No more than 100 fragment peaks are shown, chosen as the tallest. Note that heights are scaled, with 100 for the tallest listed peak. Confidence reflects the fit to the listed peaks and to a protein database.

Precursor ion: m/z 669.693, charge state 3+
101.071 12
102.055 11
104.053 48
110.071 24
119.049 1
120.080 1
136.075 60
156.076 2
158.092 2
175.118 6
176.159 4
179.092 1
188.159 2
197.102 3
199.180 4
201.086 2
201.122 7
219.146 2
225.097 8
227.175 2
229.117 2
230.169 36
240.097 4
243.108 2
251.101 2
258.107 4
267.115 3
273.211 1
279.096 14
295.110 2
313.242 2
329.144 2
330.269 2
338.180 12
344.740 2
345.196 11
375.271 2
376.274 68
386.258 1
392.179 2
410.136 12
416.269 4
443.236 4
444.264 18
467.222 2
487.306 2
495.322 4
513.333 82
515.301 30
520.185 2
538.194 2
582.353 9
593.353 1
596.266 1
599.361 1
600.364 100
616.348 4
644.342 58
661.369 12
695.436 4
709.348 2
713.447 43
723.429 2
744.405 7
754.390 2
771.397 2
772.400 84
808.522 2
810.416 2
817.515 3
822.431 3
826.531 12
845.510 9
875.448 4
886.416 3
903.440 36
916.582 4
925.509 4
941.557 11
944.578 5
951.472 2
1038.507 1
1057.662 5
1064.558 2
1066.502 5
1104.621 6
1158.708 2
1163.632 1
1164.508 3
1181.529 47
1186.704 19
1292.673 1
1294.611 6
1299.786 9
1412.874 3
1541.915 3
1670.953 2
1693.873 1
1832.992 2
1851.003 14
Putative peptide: [+229.1629]-DVAEQMYDILSHK[+229.1629] (near certain)
PTMs: a TMT 6/10/11-plex tag on the N-terminus and a TMT 6/10/11-plex tag on K13
Elemental formula: C83[13C]8H145N19[15N]2O27S
Theoretical neutral mass: 2006.0549 Da
Share of listed intensity explained: 85%
Cleavages seen: 12 of 12
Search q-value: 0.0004
Taxon: Nematostella vectensis
Residues whose order the peaks leave open: none
Fragment annotation: imm. Q 101.071, imm. E 102.055, imm. M 104.053, imm. H 110.071, imm. Y 136.075, int SH-CO 197.102, int IL-CO 199.180, int AE 201.086, int LS 201.122, int SH 225.097, int IL 227.175, int DI 229.117, tag ion 230.169, int EQ-H2O 240.097, int YD-CO 251.101, int EQ 258.107, int MY-CO 267.115, int YD 279.096, int MY 295.110, int AEQ 329.144, int LSH 338.180, b1 345.196, y1 376.274, int YDI 392.179, int MYD 410.136, a2 416.269, b2 444.264, a3 487.306, y2-H2O 495.322, y2 513.333, b3 515.301, int QMYD 538.194, y3-H2O 582.353, y3 600.364, a4 616.348, b4 644.342, y4-H2O 695.436, y4 713.447, a5 744.405, b5-H2O 754.390, b5 772.400, y5-H2O 808.522, y5 826.531, a6 875.448, b6-NH3 886.416, b6 903.440, y6 941.557, a7 1038.507, b7 1066.502, y7 1104.621, b8-NH3 1164.508, b8 1181.529, b9 1294.611

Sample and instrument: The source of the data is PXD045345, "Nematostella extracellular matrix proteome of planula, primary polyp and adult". organism=Nematostella vectensis. The sample: material: decellularized mesoglea (extracellular matrix). Protein digestion was performed with trypsin. The peptides were measured on Q Exactive.